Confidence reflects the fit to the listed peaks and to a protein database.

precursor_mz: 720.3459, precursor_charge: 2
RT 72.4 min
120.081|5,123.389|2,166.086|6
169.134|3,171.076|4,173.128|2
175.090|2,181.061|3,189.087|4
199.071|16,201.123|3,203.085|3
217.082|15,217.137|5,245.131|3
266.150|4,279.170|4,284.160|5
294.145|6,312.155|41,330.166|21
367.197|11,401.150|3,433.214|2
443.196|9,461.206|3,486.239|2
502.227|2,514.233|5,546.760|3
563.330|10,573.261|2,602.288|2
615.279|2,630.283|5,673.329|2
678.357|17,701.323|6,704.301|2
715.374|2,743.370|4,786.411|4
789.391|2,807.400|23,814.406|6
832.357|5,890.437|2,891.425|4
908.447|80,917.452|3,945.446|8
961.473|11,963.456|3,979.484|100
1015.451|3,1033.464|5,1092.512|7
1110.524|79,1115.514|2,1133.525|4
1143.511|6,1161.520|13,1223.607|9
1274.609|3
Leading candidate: ESIMATEDRQLF
Assignment confidence: 99%
Alternative assignments: n/a
Modifications: none
Formula: C61H98N16O22S
Monoisotopic mass: 1438.6762 Da
Error: +0.7 ppm
Explained intensity: 84%
Bond coverage: 10 of 11
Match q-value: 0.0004
Source protein: Carbamoyl-phosphate synthase [ammonia], mitochondrial (CPS1, P31327)
Protein positions: 539-550
Protein's organism: Homo sapiens
Measured neutral mass: 1438.677 Da
Residues the ladder does not order: E1-S2
Peaks accounted for: 120.081 is imm F; 166.086 is y1; 173.128 is int SI-CO; 175.090 is int MA-CO; 189.087 is a2; 199.071 is b2-H2O; 201.123 is int SI; 203.085 is int MA; 217.082 is b2; 217.137 is int IM-CO; 245.131 is int IM; 279.170 is y2; 312.155 is b3-H2O; 330.166 is b3; 433.214 is a4; 443.196 is b4-H2O; 461.206 is b4; 502.227 is int TEDR; 514.233 is b5-H2O; 546.760 is y9-H2O 2+; 563.330 is y4; 615.279 is b6-H2O; 678.357 is y5; 789.391 is y6-H2O; 807.400 is y6; 890.437 is y7-H2O; 891.425 is y7-NH3; 908.447 is y7; 961.473 is y8-H2O; 979.484 is y8; 1015.451 is b9-H2O; 1033.464 is b9; 1092.512 is y9-H2O; 1110.524 is y9; 1133.525 is a10; 1143.511 is b10-H2O; 1161.520 is b10; 1223.607 is y10; 1274.609 is b11

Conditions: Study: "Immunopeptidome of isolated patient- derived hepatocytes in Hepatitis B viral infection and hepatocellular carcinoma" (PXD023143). The sample comes from Homo sapiens. Recorded for this sample: extract: HLA-I bound peptides (immunoprecipitation). These peptides were analyzed without prior protease digestion. Measured on Orbitrap Fusion Lumos (HCD).